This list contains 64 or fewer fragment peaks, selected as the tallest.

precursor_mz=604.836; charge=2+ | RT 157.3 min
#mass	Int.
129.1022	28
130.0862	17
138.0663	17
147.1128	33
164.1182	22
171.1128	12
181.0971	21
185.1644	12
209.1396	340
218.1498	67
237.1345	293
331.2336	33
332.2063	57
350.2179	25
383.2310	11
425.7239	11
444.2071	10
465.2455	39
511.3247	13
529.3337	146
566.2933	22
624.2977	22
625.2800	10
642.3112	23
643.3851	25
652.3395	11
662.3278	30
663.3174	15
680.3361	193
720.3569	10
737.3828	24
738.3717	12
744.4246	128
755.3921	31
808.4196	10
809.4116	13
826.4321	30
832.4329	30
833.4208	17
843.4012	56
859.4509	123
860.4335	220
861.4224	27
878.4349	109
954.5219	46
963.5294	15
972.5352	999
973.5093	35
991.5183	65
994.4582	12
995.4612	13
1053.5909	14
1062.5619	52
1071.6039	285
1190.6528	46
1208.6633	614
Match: HVLDTNPTLAK - secure
PTMs: none; Molecular formula: C53H89N15O17; Monoisotopic mass: 1207.6561 Da; Intensity explained: 89%; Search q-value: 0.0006; Specificity: one end was not made by the enzyme
Matched peaks:
mz,ion
147.1128,y1
218.1498,y2
331.2336,y3
529.3337,y5
744.4246,y7
859.4509,y8
972.5352,y9
1071.6039,y10
237.1345,b2
350.2179,b3
465.2455,b4
566.2933,b5
680.3361,b6
878.4349,b8
991.5183,b9
1062.5619,b10
129.1022,y1-H2O
130.0862,y1-NH3
511.3247,y5-H2O
954.5219,y9-H2O
1053.5909,y10-H2O
332.2063,b3-H2O
662.3278,b6-H2O
860.4335,b8-H2O
973.5093,b9-H2O
209.1396,a2
652.3395,a6
963.5294,a9
1208.6633,prec
383.2310,internal PTLA
444.2071,internal LDTN

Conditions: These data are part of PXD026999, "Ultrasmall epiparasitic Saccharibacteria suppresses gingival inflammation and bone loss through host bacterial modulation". Taxon: Schaalia odontolytica. Conditions of this sample: material: cell wall; medium: brain heart infusion (BHI) broth; time: 24 h growth; extract: mutanolysin-released cell wall proteins. Proteins were digested with trypsin. These spectra were measured on Orbitrap Fusion.